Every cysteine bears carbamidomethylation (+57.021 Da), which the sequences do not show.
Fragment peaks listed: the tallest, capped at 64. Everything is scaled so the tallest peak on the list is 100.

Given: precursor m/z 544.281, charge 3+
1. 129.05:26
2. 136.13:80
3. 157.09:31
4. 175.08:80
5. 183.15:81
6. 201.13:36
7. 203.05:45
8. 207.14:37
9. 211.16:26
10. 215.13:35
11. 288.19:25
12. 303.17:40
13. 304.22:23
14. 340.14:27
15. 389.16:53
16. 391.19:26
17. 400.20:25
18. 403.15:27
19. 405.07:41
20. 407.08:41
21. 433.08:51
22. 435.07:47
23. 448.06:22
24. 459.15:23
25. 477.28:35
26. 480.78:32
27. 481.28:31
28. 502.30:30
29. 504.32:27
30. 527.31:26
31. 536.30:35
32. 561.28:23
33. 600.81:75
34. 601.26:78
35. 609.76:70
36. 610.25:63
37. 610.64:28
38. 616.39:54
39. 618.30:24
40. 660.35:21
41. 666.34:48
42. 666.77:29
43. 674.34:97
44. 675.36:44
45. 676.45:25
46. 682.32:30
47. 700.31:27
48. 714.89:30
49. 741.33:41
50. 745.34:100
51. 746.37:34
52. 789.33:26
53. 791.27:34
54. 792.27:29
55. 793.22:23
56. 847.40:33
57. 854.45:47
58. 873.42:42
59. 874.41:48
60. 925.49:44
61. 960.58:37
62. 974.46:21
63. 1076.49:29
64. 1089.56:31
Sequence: SDPIEESKENITLR - confident
Modified residues: none; Theoretical neutral mass: 1629.8210 Da; Explained intensity: 31%; Bond coverage: 12 of 13; Source protein: SGNH hydrolase-type esterase domain-containing protein (Tery_4794, Q10VH9); Residues the ladder does not order: S1-D2
Ion assignments:
1. 129.05:26 [unassigned]
2. 136.13:80 [unassigned]
3. 157.09:31 [y1-H2O+]
4. 175.08:80 [y1+]
5. 183.15:81 [unassigned]
6. 201.13:36 [unassigned]
7. 203.05:45 [b2+]
8. 207.14:37 [unassigned]
9. 211.16:26 [unassigned]
10. 215.13:35 [unassigned]
11. 288.19:25 [y2+]
12. 303.17:40 [unassigned]
13. 304.22:23 [unassigned]
14. 340.14:27 [unassigned]
15. 389.16:53 [y3+]
16. 391.19:26 [unassigned]
17. 400.20:25 [unassigned]
18. 403.15:27 [unassigned]
19. 405.07:41 [unassigned]
20. 407.08:41 [y10+++]
21. 433.08:51 [unassigned]
22. 435.07:47 [unassigned]
23. 448.06:22 [unassigned]
24. 459.15:23 [unassigned]
25. 477.28:35 [unassigned]
26. 480.78:32 [y8++]
27. 481.28:31 [unassigned]
28. 502.30:30 [y4+]
29. 504.32:27 [unassigned]
30. 527.31:26 [unassigned]
31. 536.30:35 [unassigned]
32. 561.28:23 [unassigned]
33. 600.81:75 [unassigned]
34. 601.26:78 [unassigned]
35. 609.76:70 [y10++]
36. 610.25:63 [unassigned]
37. 610.64:28 [unassigned]
38. 616.39:54 [y5+]
39. 618.30:24 [unassigned]
40. 660.35:21 [unassigned]
41. 666.34:48 [y11++]
42. 666.77:29 [unassigned]
43. 674.34:97 [unassigned]
44. 675.36:44 [unassigned]
45. 676.45:25 [unassigned]
46. 682.32:30 [unassigned]
47. 700.31:27 [unassigned]
48. 714.89:30 [y12++]
49. 741.33:41 [unassigned]
50. 745.34:100 [y6+]
51. 746.37:34 [y6+ isotope]
52. 789.33:26 [unassigned]
53. 791.27:34 [unassigned]
54. 792.27:29 [unassigned]
55. 793.22:23 [unassigned]
56. 847.40:33 [unassigned]
57. 854.45:47 [unassigned]
58. 873.42:42 [y7+]
59. 874.41:48 [unassigned]
60. 925.49:44 [unassigned]
61. 960.58:37 [y8+]
62. 974.46:21 [unassigned]
63. 1076.49:29 [unassigned]
64. 1089.56:31 [y9+]

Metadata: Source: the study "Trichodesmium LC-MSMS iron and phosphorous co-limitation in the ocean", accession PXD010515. Species: Trichodesmium erythraeum IMS101. Recorded for this sample: strain: IMS101. The digesting enzyme was trypsin. Note that the instrument was Orbitrap Fusion. Fragment m/z values are accurate only to about 0.5.